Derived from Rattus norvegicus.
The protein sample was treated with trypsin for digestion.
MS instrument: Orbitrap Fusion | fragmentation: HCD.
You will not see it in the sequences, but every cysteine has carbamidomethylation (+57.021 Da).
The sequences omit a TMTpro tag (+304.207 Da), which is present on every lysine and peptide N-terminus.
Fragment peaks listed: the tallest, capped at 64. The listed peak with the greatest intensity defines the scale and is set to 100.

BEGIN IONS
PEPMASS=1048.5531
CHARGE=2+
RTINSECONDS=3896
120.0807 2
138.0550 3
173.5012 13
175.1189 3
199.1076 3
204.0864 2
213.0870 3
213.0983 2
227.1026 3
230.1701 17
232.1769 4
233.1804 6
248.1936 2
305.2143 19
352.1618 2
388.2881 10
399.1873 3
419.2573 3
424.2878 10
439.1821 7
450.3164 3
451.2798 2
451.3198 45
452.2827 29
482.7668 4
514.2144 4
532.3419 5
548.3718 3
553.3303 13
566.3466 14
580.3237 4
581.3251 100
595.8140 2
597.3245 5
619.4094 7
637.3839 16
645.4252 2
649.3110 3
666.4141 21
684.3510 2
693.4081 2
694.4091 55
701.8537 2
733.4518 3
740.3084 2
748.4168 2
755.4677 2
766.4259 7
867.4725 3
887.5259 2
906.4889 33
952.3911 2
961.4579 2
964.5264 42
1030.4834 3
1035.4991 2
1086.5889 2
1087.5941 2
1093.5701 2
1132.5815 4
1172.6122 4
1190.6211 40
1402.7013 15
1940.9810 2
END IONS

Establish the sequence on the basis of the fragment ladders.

The precursor, m/z 1048.5531 with charge state 2+, has neutral mass 2095.092 Da.

The y ions, taken from the C-terminus, build up from water plus a proton (19.018):
y1 451.3198: +432.3020 = K(+304.21)
y2 566.3466: +115.0268 = D
y3 637.3839: +71.0373 = A
y4 766.4259: +129.0420 = E
y5 867.4725: +101.0466 = T
y6 964.5264: +97.0539 = P
y7 1093.5701: +129.0437 = E
y8 1190.6211: +97.0510 = P
y10 1402.7013: +212.0802 = a gap consistent with D + P
MH+ exceeds the last y ion by 693.40, corresponding to a gap of unknown composition

b series read N-terminus first; origin at a proton (1.007):
b1 452.2827: +451.2754 = F with the terminal +304.21
b2 581.3251: +129.0424 = E
b3 694.4091: +113.0840 = L/I
b5 906.4889: +212.0798 = a gap consistent with D + P
b7 1132.5815: +226.0926 = a gap consistent with E + P

Reading, N- to C-terminus: FEL<gap 212.0798>PEPTEADK (unresolved stretches are given as masses). Any L could be I.

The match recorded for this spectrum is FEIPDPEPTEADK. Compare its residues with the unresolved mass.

212.0798: PD, 212.080 by calculation
Whole peptide: calculated 2095.097 Da, measured 2095.092.

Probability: 99%
Ion assignments:
581.3251	b2
694.4091	b3
451.3198	y1
964.5264	y6
1190.6211	y8
906.4889	b5
452.2827	b1
666.4141	a3
305.2143	tag ion
637.3839	y3
1402.7013	y10
566.3466	y2
553.3303	a2
424.2878	a1
439.1821	int. PDPE
766.4259	y4
514.2144	int. PTEAD
482.7668	y6²⁺
1132.5815	b7
1172.6122	y8-H2O
199.1076	int. PT
867.4725	y5
227.1026	int. PE
213.0870	int. PD
399.1873	int. PTEA
748.4168	y4-H2O
701.8537	y10²⁺
1093.5701	y7
595.8140	y8²⁺
120.0807	imm. F
Probable co-eluting peptide: NLINQM(ox)LTINPAK/2 at m/z 1047.61, with b2 532.3419, y3 619.4094, b3 645.4252, y4 733.4518, b5 887.5259